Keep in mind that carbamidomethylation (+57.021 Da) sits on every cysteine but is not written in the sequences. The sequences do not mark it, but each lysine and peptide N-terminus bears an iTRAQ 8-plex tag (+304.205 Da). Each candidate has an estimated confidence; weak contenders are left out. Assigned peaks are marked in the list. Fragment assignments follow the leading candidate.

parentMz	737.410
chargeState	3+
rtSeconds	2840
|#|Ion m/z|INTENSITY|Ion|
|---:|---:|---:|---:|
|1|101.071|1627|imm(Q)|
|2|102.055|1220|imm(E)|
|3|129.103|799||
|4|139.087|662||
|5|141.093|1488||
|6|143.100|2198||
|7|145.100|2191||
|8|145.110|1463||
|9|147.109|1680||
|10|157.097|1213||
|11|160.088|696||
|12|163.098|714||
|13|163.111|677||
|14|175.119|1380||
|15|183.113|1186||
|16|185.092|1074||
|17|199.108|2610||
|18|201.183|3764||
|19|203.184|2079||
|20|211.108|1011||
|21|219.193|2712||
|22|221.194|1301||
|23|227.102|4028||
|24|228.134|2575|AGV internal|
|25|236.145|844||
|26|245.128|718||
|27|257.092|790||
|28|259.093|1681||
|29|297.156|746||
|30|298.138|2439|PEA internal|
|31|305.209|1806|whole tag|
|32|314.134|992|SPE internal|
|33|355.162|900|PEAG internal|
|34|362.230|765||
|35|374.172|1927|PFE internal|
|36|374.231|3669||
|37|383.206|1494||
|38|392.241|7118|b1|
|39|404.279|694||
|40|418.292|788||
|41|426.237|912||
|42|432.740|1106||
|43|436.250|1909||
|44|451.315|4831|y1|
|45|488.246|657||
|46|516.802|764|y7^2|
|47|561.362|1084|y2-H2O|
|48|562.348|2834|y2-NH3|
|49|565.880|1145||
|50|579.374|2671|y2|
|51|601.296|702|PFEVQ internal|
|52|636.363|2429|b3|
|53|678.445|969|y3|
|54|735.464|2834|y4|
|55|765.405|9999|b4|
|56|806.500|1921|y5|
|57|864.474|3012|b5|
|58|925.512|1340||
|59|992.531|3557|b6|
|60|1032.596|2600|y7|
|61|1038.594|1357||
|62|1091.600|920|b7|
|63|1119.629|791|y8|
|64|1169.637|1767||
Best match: SPFEVQVSPEAGVQK - very strong
Explained intensity: 52% | Bond coverage: 12 of 14 | Observed mass: 2209.208 Da

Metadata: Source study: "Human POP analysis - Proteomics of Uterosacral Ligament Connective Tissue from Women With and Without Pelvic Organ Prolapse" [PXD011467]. The sample analysed here came from Homo sapiens. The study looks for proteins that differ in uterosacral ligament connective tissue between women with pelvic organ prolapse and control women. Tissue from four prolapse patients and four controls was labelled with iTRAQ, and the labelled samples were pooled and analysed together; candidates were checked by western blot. Sample details: material: uterosacral ligament connective tissue. Proteins were proteolysed with trypsin. Acquisition instrument: Q Exactive.